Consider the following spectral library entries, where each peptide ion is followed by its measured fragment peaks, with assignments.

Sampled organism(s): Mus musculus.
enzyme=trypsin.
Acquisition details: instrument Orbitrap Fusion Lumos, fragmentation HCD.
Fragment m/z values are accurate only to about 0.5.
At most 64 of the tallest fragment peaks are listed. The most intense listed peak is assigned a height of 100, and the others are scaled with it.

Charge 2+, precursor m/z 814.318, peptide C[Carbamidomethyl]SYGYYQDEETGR
136.16,100.0 = Y immonium;
1217.51,87.2 = y10;
248.33,84.7 = b2;
591.38,67.9 = y5;
706.29,57.3 = y6;
220.24,56.1 = a2;
393.33,54.0 = b3-18;
670.59,49.2;
133.32,44.6 = a1;
411.30,44.2 = b3;
333.41,35.1 = y3;
157.29,34.2 = y1-18;
462.46,30.8 = y4;
669.74,30.2;
468.21,30.1 = b4;
621.87,29.2;
230.23,28.4 = b2-18;
997.34,26.2 = y8;
603.26,24.3 = a5;
175.14,23.1 = y1;
631.29,22.6 = b5;
834.22,22.6 = y7;
1160.34,20.7 = y9;
586.22,20.1;
366.21,20.0;
1380.89,19.5;
691.05,18.6 = y11^2;
998.45,17.1 = y8 isotope;
805.24,16.7 = p-18^2;
139.24,15.7;
251.45,15.4;
1219.07,15.3;
451.22,15.1;
1218.46,14.5 = y10 isotope;
384.16,14.4;
1161.12,13.4;
682.66,13.3;
408.39,13.2;
1381.83,13.0;
223.18,12.9;
383.31,11.9 = a3;
573.53,11.7;
221.23,11.2;
232.08,11.1 = y2;
671.36,11.0;
747.40,10.9;
363.53,9.7;
440.39,9.4;
806.38,9.3;
569.29,9.3;
757.07,9.1;
529.47,9.0;
394.29,9.0 = b3-18 isotope;
469.44,8.8;
359.22,8.7;
714.87,8.6;
232.71,8.5;
519.02,8.4;
196.08,8.4;
401.29,8.4;
613.38,8.3 = b5-18;
471.33,8.2;
129.30,8.2;
453.19,8.1
Reliability: confident, 99%

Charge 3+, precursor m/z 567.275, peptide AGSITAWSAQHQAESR
129.37,100.0 = b2;
501.42,68.0 = b6;
558.22,66.5;
636.10,65.6 = y11^2;
600.52,62.9 = y10^2;
549.66,52.9;
686.87,52.5;
686.27,51.1 = y12^2;
712.63,43.3;
728.44,41.2;
136.13,35.2;
474.06,35.0;
507.35,34.4 = y9^2;
559.18,32.9;
502.36,26.8 = b6 isotope;
720.41,25.2;
359.28,24.3;
185.28,24.1;
614.39,23.9;
463.86,23.4 = y8^2;
216.24,22.4 = b3;
173.35,22.1;
169.14,22.0;
682.16,21.6;
242.24,21.0;
201.20,20.7;
662.42,20.7;
532.55,20.2;
199.35,20.0;
157.20,19.7 = y1-18;
439.48,19.4;
354.85,18.6;
742.97,17.9 = y13^2;
546.75,17.7;
448.54,17.5;
508.46,17.4;
519.03,17.3;
283.34,17.2;
262.29,17.1 = y2;
430.62,16.7;
719.47,16.1;
284.26,16.1;
727.47,16.1 = y6;
159.25,15.9 = W immonium;
186.14,15.8;
561.47,15.6;
598.26,15.4;
590.15,15.3;
175.22,15.1 = y1;
562.41,14.7;
197.24,14.1;
272.10,14.1;
615.54,14.0;
607.27,14.0;
526.10,13.9;
342.32,13.9;
481.91,13.8;
356.34,13.8;
633.26,13.6;
131.16,13.3;
592.11,13.3;
572.30,13.2;
729.57,13.2;
551.49,13.2
Reliability: confident, 99%

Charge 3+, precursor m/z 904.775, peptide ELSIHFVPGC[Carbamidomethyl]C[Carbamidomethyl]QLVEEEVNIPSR
359.38,100.0 = y3;
586.62,40.1 = y5 or y10^2;
715.00,32.8 = b12^2;
771.72,26.0 = b13^2;
360.43,25.1 = y3 isotope;
603.48,22.8;
472.39,22.0 = y4;
727.47,21.7 = b6;
826.04,20.1;
826.70,17.9 = b7;
685.45,16.6 = y6;
235.40,14.8;
827.62,14.5;
1171.54,14.3 = y10;
766.01,12.7;
348.44,12.6;
475.33,12.2;
1073.67,12.1;
757.55,11.8 = y19^3;
492.26,11.3;
580.27,10.9 = b5;
341.42,10.8;
571.16,10.7 = b10^2;
725.70,10.3;
275.32,9.9;
215.51,9.9;
584.32,9.7;
699.62,9.7;
696.45,9.6;
199.42,9.6;
385.60,9.3;
110.16,9.3 = H immonium;
506.93,9.1;
604.39,9.0;
129.26,9.0;
289.21,9.0;
688.56,8.9;
527.56,8.6;
1177.81,8.6 = b20^2;
707.04,8.5 = y12^2;
339.04,8.5;
554.30,8.4;
617.60,8.4;
636.71,8.3;
605.29,8.3;
728.43,8.2 = b6 isotope;
687.63,8.2;
1072.66,8.2 = y9;
159.10,8.1;
650.85,8.1 = b11^2;
441.41,7.8;
375.48,7.7;
1284.72,7.7 = y11;
809.24,7.7;
512.29,7.7;
944.27,7.7 = y16^2;
722.29,7.7;
601.04,7.6;
756.40,7.6;
229.77,7.6;
783.67,7.1;
446.99,7.1;
698.57,7.0;
459.25,7.0
Reliability: confident, 99%

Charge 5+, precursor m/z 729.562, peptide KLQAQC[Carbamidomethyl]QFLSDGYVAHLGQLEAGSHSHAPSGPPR
120.25,100.0 = F immonium;
610.46,99.7 = y6;
681.53,83.5 = y7;
629.39,64.7;
370.37,63.9 = b3;
720.86,63.8;
129.28,63.6;
843.50,60.9;
502.92,60.0 = b8^2;
658.31,59.2;
776.48,58.1;
775.88,56.7;
646.01,50.3 = y19^3;
373.99,49.9;
669.33,49.7;
503.63,48.2;
693.74,46.1;
429.26,44.0;
441.51,42.5 = b4;
603.35,41.3;
721.60,39.9;
703.20,39.7;
661.36,38.2;
289.34,37.6;
761.55,37.5;
353.32,35.9;
277.27,35.6;
770.03,34.5;
110.23,34.1 = H immonium;
665.65,34.1;
680.20,33.7;
724.54,33.3;
814.81,32.9;
423.46,32.0;
488.51,31.9;
570.48,31.9;
712.37,31.8;
710.10,31.3;
756.80,31.3;
480.59,31.2;
702.38,31.2;
757.82,30.0;
365.47,29.3 = b6^2;
242.34,29.1 = b2;
249.43,29.0;
726.45,28.8 = p-18^5;
569.61,28.5 = b5;
251.40,27.5;
442.43,26.7;
559.83,26.5;
659.27,26.3;
630.20,26.3;
684.76,25.8;
351.95,25.6;
565.32,25.4 = y11^2;
640.62,25.1;
725.57,25.0;
306.13,25.0 = y6^2;
1004.84,24.7 = b8;
147.37,24.6;
713.33,24.4;
641.56,24.2;
421.43,24.2;
479.34,24.2
Reliability: confident, 99%